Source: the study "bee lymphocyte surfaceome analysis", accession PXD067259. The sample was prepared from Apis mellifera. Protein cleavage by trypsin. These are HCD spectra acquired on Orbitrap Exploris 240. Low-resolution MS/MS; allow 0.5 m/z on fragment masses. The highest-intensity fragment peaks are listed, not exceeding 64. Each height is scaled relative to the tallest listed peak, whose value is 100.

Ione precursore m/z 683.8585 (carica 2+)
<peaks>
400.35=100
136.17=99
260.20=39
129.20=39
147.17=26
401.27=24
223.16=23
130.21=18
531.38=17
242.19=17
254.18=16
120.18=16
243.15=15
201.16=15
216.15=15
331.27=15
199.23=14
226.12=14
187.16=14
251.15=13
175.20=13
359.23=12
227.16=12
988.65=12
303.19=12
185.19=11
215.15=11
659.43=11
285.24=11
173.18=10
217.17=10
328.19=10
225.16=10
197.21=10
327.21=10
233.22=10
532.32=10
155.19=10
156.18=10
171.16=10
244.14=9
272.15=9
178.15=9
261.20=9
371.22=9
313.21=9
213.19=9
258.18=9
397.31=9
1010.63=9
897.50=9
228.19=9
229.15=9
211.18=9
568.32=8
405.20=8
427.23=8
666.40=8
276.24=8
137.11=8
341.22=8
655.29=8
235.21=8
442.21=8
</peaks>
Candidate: KLEEEVDTYLK
Reliability: fairly confident
Next best: none
Precursor mass error: -0.2 ppm | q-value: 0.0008 | Source protein: 5'-3' exoribonuclease 1 (LOC409993, A0A7M7R7P2) | Location: 1040-1050 | Species: Apis mellifera | Observed mass: 1365.702 Da | Stretches of unproven order: K1-L2, E4-Y9
Explained peaks:
129.20	y1-18
136.17	imm(Y)
147.17	y1
225.16	b2-17
242.19	b2
260.20	y2
371.22	b3
405.20	y3-18